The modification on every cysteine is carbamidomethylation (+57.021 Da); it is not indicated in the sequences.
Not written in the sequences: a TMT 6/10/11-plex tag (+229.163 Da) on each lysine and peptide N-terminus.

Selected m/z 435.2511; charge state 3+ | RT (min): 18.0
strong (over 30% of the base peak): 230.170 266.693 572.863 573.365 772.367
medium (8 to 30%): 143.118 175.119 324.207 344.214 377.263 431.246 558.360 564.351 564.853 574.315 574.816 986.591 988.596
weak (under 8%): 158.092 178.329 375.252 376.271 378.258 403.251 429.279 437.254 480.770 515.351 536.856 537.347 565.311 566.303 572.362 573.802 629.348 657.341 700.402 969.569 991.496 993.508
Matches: {"NSPEDKR": "secure, 99%"}
Mods: only the fixed ones
Elemental formula: C49[13C]8H96N14[15N]2O18
Theoretical neutral mass: 1302.7298 Da
Explained intensity: 50%
Bond coverage: 5 of 6
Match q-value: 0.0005
Source protein: Eukaryotic translation initiation factor 4E-binding protein 1 (EIF4EBP1, Q13541)
Order not fixed by the main ion series: P3-E4
Peak annotations:
| m/z | ion |
|---|---|
| 266.693 | y2^2 |
| 230.170 | whole tag |
| 772.367 | b5 |
| 431.246 | b2 |
| 175.119 | y1 |
| 344.214 | b1 |
| 324.207 | y3^2 |
| 403.251 | a2 |
| 657.341 | b4 |
| 515.351 | y2-NH3 |
| 629.348 | a4 |
| 480.770 | y6^2 |
| 437.254 | y5^2 |
| 158.092 | y1-NH3 |

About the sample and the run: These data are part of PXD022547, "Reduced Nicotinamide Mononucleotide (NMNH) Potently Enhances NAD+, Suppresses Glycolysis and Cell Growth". Species sampled: Homo sapiens. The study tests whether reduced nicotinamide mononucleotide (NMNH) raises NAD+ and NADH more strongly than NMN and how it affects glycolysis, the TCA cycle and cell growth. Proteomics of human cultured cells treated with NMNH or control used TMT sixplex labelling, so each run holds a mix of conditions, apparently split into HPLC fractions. Proteins were cut into peptides with trypsin. Data were collected with HCD fragmentation on Orbitrap Fusion Lumos.